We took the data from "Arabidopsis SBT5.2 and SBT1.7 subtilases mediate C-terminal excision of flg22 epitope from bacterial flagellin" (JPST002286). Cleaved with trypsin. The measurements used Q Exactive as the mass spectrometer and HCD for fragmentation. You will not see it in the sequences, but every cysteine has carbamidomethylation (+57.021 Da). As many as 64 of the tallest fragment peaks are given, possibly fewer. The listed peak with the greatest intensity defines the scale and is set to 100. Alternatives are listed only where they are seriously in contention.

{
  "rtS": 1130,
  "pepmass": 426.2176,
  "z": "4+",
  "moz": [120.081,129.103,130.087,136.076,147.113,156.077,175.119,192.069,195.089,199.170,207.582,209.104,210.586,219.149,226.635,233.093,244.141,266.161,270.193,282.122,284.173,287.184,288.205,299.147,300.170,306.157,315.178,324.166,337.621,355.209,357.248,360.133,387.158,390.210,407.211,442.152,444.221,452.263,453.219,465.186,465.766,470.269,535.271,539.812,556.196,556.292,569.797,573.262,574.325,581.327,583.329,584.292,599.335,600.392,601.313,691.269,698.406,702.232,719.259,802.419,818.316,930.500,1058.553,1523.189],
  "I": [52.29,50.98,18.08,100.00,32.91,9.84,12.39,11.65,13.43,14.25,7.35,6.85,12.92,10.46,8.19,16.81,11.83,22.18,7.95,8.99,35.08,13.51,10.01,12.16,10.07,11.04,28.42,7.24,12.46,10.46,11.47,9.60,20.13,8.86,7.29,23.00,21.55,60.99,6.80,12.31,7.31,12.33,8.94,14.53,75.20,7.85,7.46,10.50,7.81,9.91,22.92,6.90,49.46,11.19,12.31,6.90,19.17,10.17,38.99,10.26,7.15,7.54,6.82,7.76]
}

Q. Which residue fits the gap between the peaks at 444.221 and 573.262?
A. Spacing 129.041 -> glutamate (E), residue mass 129.043.

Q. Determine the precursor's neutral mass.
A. M = (m/z − 1.00728) × 4 = 1700.841 Da.

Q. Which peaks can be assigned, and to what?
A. 147.113: y1; 284.173: y2; 802.419: y6; 930.500: y7; 1058.553: y8; 244.141: b2; 315.178: b3; 444.221: b4; 573.262: b5; 129.103: y1-18; 130.087: y1-17; 266.161: y2-18; 556.292: y9-18^2+; 287.184: a3; 120.081: immonium F

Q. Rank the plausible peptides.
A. RSAEEAQKFEELHK - confident

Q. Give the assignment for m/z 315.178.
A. The ion b3 gives the peak at m/z 315.178; it corresponds to the first 3 residues (RSA), charge 1+.

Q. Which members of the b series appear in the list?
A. b2, b3, b4 and b5.

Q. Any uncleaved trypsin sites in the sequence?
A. Count: 2. Location: after R1 and K8.